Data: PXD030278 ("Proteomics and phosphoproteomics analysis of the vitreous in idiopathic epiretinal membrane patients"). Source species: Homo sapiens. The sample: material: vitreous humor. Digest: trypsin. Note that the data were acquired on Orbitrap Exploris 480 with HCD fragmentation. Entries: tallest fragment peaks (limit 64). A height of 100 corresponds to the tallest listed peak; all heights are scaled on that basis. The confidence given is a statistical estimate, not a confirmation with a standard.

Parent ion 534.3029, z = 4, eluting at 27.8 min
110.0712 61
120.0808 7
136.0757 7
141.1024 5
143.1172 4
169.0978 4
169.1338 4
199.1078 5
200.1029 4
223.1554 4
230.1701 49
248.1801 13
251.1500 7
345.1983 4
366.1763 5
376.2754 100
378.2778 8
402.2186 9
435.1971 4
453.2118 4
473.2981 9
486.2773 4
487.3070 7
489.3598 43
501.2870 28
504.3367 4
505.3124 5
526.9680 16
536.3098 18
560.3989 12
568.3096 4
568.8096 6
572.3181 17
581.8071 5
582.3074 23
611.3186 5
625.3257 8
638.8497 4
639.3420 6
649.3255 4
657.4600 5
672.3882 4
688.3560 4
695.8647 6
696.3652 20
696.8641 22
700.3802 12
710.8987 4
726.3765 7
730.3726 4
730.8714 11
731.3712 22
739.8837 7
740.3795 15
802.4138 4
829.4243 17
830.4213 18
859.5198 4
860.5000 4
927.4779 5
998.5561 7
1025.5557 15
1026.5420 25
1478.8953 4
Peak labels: 376.2754 (y1), 489.3598 (y2), 560.3989 (y3), 657.4600 (y4), 859.5198 (y6), 345.1983 (b1), 402.2186 (b2), 501.2870 (b3), 572.3181 (b4), 700.3802 (b5), 829.4243 (b6), 1025.5557 (b8), 581.8071 (b9++), 695.8647 (b11++), 730.3726 (b12-H2O++), 730.8714 (b12-NH3++), 473.2981 (a3), 672.3882 (a5), 141.1024 (internal PA-CO), 169.0978 (internal PA), 200.1029 (internal AQ), 223.1554 (internal HL-CO), 251.1500 (internal HL), 366.1763 (internal HLD), 453.2118 (internal HLDS), 110.0712 (H immonium), 230.1701 (whole tag)
Top candidate: [TMT6plex]-N[Deamidated]GVAQEPVHLDSPAIK[TMT6plex] - very high, 99%
Formula: C89[13C]8H158N22[15N]2O29
Calculated mass: 2133.1836 Da
Share of listed intensity explained: 57%
Protein: Alpha-1B-glycoprotein (A1BG, P04217)
Protein positions: 63-78
Precursor neutral mass: 2133.182 Da
Order not fixed by the main ion series: P7-V8